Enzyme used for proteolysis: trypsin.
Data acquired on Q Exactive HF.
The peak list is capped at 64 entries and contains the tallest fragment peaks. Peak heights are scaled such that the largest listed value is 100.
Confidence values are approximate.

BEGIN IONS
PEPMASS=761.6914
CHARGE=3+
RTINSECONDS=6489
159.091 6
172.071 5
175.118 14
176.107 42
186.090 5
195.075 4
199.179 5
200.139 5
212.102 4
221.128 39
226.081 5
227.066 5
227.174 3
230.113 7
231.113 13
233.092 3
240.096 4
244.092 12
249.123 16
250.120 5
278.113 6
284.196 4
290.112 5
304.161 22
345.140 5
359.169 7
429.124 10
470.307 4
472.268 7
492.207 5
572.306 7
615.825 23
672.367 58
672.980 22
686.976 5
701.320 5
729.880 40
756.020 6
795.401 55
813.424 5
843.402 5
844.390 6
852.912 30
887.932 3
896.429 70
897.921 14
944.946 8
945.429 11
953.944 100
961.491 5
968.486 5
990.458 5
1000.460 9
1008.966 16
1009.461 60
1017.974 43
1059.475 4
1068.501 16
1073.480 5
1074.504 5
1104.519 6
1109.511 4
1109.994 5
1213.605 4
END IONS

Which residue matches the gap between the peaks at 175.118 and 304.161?
They sit 129.043 apart, and that matches glutamate (E) (residue mass 129.043).

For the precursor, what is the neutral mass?
2282.052 Da. Working: subtract the proton mass 1.00728 from the m/z, then multiply by 3.

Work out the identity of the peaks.
175.118 [y1]; 212.102 [int. TQ-H2O]; 221.128 [a2]; 230.113 [int. TQ]; 231.113 [b2-H2O]; 244.092 [int. QD]; 249.123 [b2]; 304.161 [y2]; 345.140 [int. TQD]; 359.169 [b3-H2O]; 472.268 [y7++]; 492.207 [b4]; 572.306 [y9++]; 615.825 [y10++]; 672.367 [y11++]; 729.880 [y12++]; 756.020 [parent-NH3+++]; 795.401 [y13++]; 813.424 [y6-NH3]; 852.912 [y14++]; 896.429 [y15++]; 944.946 [y16-H2O++]; 945.429 [y16-NH3++]; 953.944 [y16++]; 990.458 [b17++]; 1008.966 [y17-H2O++]; 1009.461 [y17-NH3++]; 1017.974 [y17++]; 1068.501 [y18++]; 1213.605 [y10-NH3]

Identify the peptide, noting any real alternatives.
1. FTQDSDMDLSAEIQRLEER (prob. 99%)

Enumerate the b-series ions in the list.
b2, b4 and b17.

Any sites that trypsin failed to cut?
1, after R15.